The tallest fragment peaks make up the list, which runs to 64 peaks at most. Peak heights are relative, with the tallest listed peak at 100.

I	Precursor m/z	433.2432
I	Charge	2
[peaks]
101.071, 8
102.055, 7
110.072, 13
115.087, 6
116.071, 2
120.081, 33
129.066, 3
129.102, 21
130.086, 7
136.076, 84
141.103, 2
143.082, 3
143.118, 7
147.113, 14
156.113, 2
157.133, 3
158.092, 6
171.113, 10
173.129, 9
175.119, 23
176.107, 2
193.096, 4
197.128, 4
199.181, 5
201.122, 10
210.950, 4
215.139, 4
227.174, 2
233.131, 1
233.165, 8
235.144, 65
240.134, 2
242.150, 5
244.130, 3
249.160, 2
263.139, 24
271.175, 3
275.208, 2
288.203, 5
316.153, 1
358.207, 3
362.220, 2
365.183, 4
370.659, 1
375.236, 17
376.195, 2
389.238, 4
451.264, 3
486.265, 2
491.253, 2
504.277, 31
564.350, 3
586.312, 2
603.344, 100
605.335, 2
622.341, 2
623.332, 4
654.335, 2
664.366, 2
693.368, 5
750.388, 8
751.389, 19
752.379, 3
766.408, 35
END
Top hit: VYVESLR
P(correct): 99%
Lower-ranked matches: none in contention
Mods: none
Calculated monoisotopic mass: 864.4705 Da
Cleavages seen: 6 of 6
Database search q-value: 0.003
Species: Danio rerio
Neutral mass: 864.472 Da
Order not shown by the fragments: none
Fragment annotation: Imm-E 102.055; Imm-Y 136.076; y1-NH3 158.092; int. SL-CO 173.129; y1 175.119; int. SL 201.122; a2 235.144; y4-NH3++ 244.130; b2 263.139; y2-NH3 271.175; y2 288.203; y3-NH3 358.207; y3 375.236; y4-H2O 486.265; b4 491.253; y4 504.277; y5 603.344; y6 766.408

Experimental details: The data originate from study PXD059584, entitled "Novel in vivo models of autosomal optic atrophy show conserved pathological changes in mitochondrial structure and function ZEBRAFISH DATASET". Organism of origin: Danio rerio. Sample details: material: larval heads. Peptides were generated by digestion with trypsin. The mass spectrometer was Q Exactive. Fragment peaks have been charge-reduced to 1+ wherever their charge could be determined.